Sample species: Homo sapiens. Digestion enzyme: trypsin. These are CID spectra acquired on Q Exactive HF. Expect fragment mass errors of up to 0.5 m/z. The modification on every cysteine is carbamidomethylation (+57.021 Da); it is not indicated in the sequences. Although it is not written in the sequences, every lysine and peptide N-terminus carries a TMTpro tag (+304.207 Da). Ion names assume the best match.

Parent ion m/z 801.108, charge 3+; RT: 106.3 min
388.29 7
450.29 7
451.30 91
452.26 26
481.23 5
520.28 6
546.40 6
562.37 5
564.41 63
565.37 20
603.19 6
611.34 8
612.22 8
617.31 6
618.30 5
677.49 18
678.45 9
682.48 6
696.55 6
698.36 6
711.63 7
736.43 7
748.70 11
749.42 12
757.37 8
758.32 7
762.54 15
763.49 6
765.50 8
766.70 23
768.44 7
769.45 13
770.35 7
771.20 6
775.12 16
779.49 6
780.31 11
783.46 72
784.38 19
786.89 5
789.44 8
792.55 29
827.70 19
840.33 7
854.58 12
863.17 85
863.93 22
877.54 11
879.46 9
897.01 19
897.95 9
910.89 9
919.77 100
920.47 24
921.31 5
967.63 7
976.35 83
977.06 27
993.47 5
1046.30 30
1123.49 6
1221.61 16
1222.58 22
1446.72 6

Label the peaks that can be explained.
919.77 b14(2+), 451.30 y1, 863.17 b13(2+), 976.35 b15(2+), 564.41 y2, 452.26 y1 M+1, 565.37 y2 M+1, 827.70 b12(2+), 677.49 y3, 1221.61 b8, 748.70 y4, 877.54 y5, 780.31 b4, 678.45 y3 M+1, 879.46 b5, 611.34 b8(2+), 520.28 b2, 546.40 y2-H2O, 617.31 b3, 993.47 b6

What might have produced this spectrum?
NTPYVNEVSTDEALLK - 99%